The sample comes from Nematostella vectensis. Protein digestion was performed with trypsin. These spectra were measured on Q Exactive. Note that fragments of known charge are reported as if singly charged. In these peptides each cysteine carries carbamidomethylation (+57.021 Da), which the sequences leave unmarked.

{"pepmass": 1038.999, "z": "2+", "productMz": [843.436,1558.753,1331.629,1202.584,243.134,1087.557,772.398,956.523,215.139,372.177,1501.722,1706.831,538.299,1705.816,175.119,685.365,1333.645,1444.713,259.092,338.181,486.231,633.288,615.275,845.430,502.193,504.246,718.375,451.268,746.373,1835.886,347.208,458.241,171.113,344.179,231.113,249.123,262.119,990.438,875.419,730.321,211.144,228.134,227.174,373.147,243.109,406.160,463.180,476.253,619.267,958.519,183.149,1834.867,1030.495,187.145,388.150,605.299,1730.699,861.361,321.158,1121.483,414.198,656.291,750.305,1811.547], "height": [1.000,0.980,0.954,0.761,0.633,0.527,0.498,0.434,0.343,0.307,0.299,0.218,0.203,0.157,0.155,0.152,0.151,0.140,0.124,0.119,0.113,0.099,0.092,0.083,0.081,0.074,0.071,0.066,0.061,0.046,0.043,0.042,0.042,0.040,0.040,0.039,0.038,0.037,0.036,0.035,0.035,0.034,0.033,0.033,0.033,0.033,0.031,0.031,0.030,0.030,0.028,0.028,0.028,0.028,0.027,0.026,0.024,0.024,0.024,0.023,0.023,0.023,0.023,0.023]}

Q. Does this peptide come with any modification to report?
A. The answer is no.

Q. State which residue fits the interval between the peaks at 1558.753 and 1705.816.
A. The spacing of 147.063 matches phenylalanine (F), whose residue mass is 147.068.

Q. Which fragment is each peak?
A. int(GL) = 171.113, y1 = 175.119, a2 = 215.139, int(GGL) = 228.134, b2 = 243.134, int(EE) = 259.092, int(FGG) = 262.119, y2-NH3 = 321.158, y2 = 338.181, a3 = 344.179, b3 = 372.177, int(EEF-H2O) = 388.150, int(EEF) = 406.160, y3 = 451.268, int(EEFG) = 463.180, y4 = 538.299, b6-H2O = 615.275, b6 = 633.288, y5 = 685.365, a7 = 718.375, b7 = 746.373, y6 = 772.398, y7 = 843.436, b8 = 875.419, y8 = 956.523, b9 = 990.438, precursor-NH3^2+ = 1030.495, y9 = 1087.557, b10 = 1121.483, y10 = 1202.584, y11 = 1331.629, y12 = 1444.713, y13 = 1501.722, y14 = 1558.753, y15 = 1705.816, y15 M+1 = 1706.831, y16 = 1834.867, y16 M+1 = 1835.886

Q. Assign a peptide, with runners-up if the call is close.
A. IEEFGGLEDMIASFSLYR
Conf.: 0.99
Other possibilities: none found

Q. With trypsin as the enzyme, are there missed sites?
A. No, none.

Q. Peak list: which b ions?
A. b2, b3, b6, b7, b8, b9 and b10.

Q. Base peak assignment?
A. m/z 843.436: y7, the last 7 residues (ASFSLYR), charge 1+.